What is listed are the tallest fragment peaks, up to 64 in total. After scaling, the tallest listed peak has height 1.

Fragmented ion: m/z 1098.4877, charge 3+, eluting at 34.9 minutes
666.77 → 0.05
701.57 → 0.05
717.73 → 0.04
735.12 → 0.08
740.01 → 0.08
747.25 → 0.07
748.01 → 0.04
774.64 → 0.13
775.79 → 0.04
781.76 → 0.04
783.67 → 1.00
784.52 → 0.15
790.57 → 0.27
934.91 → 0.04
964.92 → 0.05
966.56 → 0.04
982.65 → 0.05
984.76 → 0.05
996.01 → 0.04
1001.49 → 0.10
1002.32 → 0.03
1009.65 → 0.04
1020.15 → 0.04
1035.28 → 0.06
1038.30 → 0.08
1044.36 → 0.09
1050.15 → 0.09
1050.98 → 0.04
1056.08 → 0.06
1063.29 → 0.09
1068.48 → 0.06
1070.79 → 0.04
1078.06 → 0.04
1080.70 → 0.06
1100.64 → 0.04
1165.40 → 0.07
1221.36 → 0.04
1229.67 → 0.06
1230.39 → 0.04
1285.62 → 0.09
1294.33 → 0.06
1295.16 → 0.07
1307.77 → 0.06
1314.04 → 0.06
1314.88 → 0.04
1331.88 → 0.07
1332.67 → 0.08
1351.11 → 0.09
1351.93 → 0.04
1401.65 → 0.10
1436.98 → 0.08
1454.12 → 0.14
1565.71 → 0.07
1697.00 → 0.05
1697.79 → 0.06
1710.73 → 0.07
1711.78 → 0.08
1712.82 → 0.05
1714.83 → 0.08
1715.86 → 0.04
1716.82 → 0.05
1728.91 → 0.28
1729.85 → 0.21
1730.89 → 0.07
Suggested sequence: EYEATLEEC(pam)C(cam)AKDDPHAC(cam)YSTVFDKLK
Certainty: long shot
Other possibilities: -
Observed mass: 3292.441 Da
Fragment annotation: y12++ at 735.12 | y13-H2O++ at 774.64 | y13++ at 783.67 | y25+++ at 1001.49 | y18++ at 1078.06 | y9 at 1100.64 | y20++ at 1229.67 | y21++ at 1294.33 | y24++ at 1436.98 | b14 at 1728.91 | b14 M+1 at 1729.85

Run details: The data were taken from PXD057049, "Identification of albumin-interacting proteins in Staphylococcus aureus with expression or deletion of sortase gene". Species of origin: Staphylococcus aureus. Conditions of this sample: genotype: srtA deletion; treatment: albumin bait; extract: albumin pull-down. Enzyme used for proteolysis: trypsin. Mass spectrometer: LTQ Orbitrap Elite. Fragmentation method: CID. Fragment masses are of low resolution, good to about 0.5 m/z.